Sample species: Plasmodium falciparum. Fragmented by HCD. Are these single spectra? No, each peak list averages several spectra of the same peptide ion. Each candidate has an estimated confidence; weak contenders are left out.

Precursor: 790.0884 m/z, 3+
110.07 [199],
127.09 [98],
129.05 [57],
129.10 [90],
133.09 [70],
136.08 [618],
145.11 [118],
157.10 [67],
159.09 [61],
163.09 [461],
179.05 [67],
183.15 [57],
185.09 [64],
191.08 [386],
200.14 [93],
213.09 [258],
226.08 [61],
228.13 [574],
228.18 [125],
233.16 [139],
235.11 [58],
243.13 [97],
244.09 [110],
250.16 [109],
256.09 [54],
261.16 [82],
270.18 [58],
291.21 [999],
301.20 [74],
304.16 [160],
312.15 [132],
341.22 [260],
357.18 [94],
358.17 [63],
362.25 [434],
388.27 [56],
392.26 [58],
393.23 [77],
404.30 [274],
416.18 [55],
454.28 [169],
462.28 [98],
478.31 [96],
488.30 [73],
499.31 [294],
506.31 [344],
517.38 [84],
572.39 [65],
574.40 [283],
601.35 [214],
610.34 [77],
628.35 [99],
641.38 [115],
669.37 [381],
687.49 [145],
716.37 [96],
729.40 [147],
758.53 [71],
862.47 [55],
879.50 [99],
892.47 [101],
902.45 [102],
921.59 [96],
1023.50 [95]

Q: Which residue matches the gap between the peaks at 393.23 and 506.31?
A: The spacing of 113.08 matches leucine or isoleucine (L/I), whose residue mass is 113.08.

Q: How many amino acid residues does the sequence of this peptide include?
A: A total of 16 residues.

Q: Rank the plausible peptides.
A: [+144.1021]-FTLYPILYPDVWDFYK[+144.1021]
Reliability: confident, 99%

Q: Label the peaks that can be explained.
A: 291.21: y1 | 454.28: y2 | 601.35: y3 | 716.37: y4 | 902.45: y5 | 393.23: b2 | 506.31: b3 | 669.37: b4 | 879.50: b6 | 488.30: b3-H2O | 478.31: a3 | 641.38: a4 | 312.15: PDV internal | 136.08: Imm-Y | 159.09: Imm-W | 145.11: whole tag

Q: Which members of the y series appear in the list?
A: y1, y2, y3, y4 and y5.